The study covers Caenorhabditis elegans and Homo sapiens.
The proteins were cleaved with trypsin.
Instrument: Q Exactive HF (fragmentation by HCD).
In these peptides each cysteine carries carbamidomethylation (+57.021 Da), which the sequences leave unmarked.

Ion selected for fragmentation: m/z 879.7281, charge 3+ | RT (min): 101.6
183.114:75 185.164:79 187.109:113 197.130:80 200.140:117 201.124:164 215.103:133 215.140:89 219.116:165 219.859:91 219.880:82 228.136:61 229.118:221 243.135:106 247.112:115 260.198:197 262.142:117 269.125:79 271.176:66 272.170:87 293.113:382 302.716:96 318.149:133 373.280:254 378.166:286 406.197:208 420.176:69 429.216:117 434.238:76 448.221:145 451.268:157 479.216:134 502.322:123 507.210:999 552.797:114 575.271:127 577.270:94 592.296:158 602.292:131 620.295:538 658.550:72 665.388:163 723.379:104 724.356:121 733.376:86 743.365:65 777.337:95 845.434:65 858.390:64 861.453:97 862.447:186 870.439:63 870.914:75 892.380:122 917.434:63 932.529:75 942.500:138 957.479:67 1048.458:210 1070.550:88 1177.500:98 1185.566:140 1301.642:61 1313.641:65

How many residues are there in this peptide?
It contains 22 residues.

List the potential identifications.
IDVDTRLEQDQM[Oxidation]EGVDEAEWDK
Posterior probability: 0.99

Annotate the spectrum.
m/z 201.124: a(2)
m/z 229.118: b(2)
m/z 262.142: y(2)
m/z 448.221: y(3)
m/z 577.270: y(4)
m/z 777.337: y(6)
m/z 858.390: parent-CH4SO^3+
m/z 892.380: y(7)
m/z 942.500: b(8)
m/z 1048.458: y(9)
m/z 1070.550: b(9)
m/z 1177.500: y(10)
m/z 1185.566: b(10)
m/z 1313.641: b(11)

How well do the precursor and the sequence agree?
With a calculated m/z of 879.7255, the error comes to +2.9 ppm.

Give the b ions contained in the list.
b2, b8, b9, b10 and b11.